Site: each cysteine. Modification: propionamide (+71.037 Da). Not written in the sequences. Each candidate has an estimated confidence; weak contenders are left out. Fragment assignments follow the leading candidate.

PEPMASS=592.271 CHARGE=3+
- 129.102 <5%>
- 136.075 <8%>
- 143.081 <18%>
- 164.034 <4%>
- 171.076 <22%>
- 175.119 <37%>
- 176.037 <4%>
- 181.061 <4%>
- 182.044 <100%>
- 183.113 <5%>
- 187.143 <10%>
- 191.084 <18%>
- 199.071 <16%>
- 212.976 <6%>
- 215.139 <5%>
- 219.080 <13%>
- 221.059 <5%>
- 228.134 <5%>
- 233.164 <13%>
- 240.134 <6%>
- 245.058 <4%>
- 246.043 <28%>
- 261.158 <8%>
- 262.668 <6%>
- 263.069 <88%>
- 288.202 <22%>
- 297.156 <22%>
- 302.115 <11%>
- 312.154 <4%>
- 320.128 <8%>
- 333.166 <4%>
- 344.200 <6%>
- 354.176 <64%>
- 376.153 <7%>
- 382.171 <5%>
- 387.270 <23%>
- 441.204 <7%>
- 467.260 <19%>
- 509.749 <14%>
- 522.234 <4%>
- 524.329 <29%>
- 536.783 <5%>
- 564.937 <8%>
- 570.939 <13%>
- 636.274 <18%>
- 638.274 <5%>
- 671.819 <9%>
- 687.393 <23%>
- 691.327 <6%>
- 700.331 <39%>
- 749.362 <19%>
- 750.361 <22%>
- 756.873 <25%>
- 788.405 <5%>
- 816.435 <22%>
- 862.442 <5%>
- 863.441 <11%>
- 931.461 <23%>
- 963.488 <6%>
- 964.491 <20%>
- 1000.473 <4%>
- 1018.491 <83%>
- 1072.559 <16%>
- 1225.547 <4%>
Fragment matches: 175.119 y1, 288.202 y2, 387.270 y3, 524.329 y4, 262.668 y4 2+, 687.393 y5, 344.200 y5 2+, 816.435 y6, 931.461 y7, 1018.491 y8, 509.749 y8 2+, 671.819 y12 2+, 700.331 y13 2+, 756.873 y14 2+, 263.069 b2, 376.153 b3, 1000.473 y8-H2O, 691.327 y13-H2O 2+, 199.071 b2-CH4SO, 245.058 b2-H2O, 312.154 b3-CH4SO, 570.939 precursor-CH4SO 3+, 228.134 internal LGG, 136.075 Imm-Y
Proposed peptide: DM[Oxidation]LGGN[Ammonia-loss]GISDEYHVIR
Match probability: 70%
Observed mass: 1773.791 Da

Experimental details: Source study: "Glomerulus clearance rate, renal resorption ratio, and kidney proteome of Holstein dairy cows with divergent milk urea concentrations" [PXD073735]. Species: Bos taurus. Digestion enzyme: trypsin. Note that the instrument was Q Exactive HF.